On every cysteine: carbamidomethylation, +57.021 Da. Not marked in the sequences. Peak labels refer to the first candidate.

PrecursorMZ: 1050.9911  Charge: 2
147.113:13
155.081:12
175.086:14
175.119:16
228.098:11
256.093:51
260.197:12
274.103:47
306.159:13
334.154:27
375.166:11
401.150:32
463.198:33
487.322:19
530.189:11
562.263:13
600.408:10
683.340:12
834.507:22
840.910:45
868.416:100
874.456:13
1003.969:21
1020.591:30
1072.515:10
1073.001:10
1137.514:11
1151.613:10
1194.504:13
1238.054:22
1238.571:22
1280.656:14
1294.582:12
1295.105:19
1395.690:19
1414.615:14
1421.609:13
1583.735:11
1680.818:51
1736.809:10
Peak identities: 147.113 y1, 155.081 internal-PG, 256.093 b3-18, 260.197 y2, 274.103 b3, 401.150 internal-PGMD, 487.322 y4, 530.189 internal-PGMDE, 600.408 y5, 834.507 y7, 840.910 y14^2, 1020.591 y8, 1151.613 y9, 1280.656 y10, 1395.690 y11, 1583.735 y13, 1680.818 y14
Peptide call: DGTFPGMDEMWSFINLIK
ID confidence: 50%
Could also be: DGTFPGMDEMWSFINIIK - 50%
I/L variants: identical fragment masses.
Precursor neutral mass: 2099.968 Da

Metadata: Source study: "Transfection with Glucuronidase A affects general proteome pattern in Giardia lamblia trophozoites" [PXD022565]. Material from Giardia duodenalis assemblage B was analysed. The sample: strain: WBC6; material: trophozoites; genotype: wild type (untransfected); medium: modified TYI-S-33. Digestion protease: trypsin. Instrument: Q Exactive HF; fragmentation: HCD.